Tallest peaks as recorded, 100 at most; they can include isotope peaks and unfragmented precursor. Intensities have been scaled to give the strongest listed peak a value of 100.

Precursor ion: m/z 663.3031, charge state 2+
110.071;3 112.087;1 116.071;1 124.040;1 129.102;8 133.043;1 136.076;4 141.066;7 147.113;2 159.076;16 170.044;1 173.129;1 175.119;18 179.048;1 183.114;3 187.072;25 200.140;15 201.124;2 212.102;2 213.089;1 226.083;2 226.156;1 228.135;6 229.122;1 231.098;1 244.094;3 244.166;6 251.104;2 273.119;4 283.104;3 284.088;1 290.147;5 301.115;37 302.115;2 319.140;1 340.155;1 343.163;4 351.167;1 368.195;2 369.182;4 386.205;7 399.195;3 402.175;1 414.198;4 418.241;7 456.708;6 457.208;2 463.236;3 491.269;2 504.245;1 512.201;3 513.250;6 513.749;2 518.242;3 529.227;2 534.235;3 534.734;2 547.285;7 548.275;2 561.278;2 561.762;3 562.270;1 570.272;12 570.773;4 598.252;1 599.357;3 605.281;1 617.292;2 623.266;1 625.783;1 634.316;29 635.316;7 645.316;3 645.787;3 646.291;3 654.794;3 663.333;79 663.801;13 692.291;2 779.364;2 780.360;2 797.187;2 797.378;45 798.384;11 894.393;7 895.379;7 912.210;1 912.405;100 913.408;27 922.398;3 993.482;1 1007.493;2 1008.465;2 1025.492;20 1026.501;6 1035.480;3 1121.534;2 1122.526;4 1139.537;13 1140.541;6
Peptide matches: {"GENIDYSEKDR": "high"}
Chemical formula: C54H84N16O23 | Calculated monoisotopic mass: 1324.5895 Da | Precursor mass error: +1.6 ppm | Matched intensity: 72% | Backbone bonds with an ion: 9 of 10 | Protein: Sodium/potassium-transporting ATPase subunit beta (atp1b1a, Q6NYH5) | Taxon: Danio rerio | Observed mass: 1324.592 Da | Termini: one end was not made by the enzyme | Stretches of unproven order: G1-E2
Explained peaks: 912.41 is y(7), 797.38 is y(6), 301.12 is b(3), 634.32 is y(5), 913.41 is y(7) isotope, 187.07 is b(2), 1025.49 is y(8), 175.12 is y(1), 159.08 is a(2), 200.14 is int NI-CO, 1139.54 is y(9), 570.27 is y(9)++, 798.38 is y(6) isotope, 418.24 is y(3), 386.21 is a(4), 895.38 is y(7)-NH3, 547.29 is y(4), 894.39 is y(7)-H2O, 635.32 is y(5) isotope, 456.71 is y(7)++, 1026.50 is y(8) isotope, 513.25 is y(8)++, 228.14 is int NI, 1140.54 is y(9) isotope, 290.15 is y(2), 343.16 is int NID, 136.08 is Imm-Y, 414.20 is b(4), 273.12 is a(3), 570.77 is y(9)++ isotope, 399.20 is y(6)++, 283.10 is b(3)-H2O, 512.20 is b(5)-NH3, 654.79 is parent-NH3++, 244.09 is int EN, 561.76 is y(9)-NH3++, 251.10 is int YS, 1007.49 is y(8)-H2O, 780.36 is y(6)-NH3, 529.23 is b(5), 226.08 is int EN-H2O, 513.75 is y(8)++ isotope, 457.21 is y(7)++ isotope, 617.29 is y(5)-NH3, 692.29 is b(6), 1008.47 is y(8)-NH3, 302.12 is b(3) isotope, 1121.53 is y(9)-H2O, 779.36 is y(6)-H2O, 112.09 is Imm-R-NH3, 625.78 is y(10)-H2O++, 504.25 is y(8)-H2O++, 284.09 is b(3)-NH3

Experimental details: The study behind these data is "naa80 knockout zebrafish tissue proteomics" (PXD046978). Source organism: Danio rerio. Sample conditions: material: gut; genotype: wild type. Peptides were produced with trypsin as the protease. Setup: Orbitrap Exploris 480, HCD.